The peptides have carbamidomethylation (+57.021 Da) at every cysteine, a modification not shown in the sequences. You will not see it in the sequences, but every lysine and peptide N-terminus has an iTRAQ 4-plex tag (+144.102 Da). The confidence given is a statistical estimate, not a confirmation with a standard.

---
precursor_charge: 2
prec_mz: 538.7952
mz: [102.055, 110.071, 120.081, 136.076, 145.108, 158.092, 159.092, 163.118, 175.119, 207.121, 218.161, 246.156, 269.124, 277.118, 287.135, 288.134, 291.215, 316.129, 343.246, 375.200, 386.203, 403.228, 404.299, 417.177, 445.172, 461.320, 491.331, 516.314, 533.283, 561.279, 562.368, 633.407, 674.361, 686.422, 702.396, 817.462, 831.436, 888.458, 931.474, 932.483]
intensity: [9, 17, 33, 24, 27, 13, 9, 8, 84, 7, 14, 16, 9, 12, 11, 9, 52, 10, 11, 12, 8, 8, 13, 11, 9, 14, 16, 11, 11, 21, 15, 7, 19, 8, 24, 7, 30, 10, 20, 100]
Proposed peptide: TEWLVER [high, 99%]
Modifications: only the fixed ones
Chemical formula: C46[13C]3H77N12[15N]O14
Monoisotopic mass: 1075.5784 Da
Intensity explained: 43%
Cleavages seen: 5 of 6
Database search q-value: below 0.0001
From protein: Mitochondrial intermediate peptidase (Mipep, A6H611)
Precursor neutral mass: 1075.576 Da
Order taken from the database: V5-E6
Fragment matches: 102.055 = imm E, 145.108 = intact tag, 158.092 = y1-NH3, 159.092 = imm W, 175.119 = y1, 218.161 = a1, 246.156 = b1, 287.135 = y2-NH3, 375.200 = b2, 386.203 = y3-NH3, 403.228 = y3, 516.314 = y4, 533.283 = a3, 561.279 = b3, 674.361 = b4, 702.396 = y5, 831.436 = y6

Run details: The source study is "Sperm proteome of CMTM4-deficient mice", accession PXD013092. Sample origin: Mus musculus. Conditions of this sample: material: sperm; itraq mix: Cmtm4 knockout and wild type. Protein cleavage by trypsin. Acquired on Q Exactive.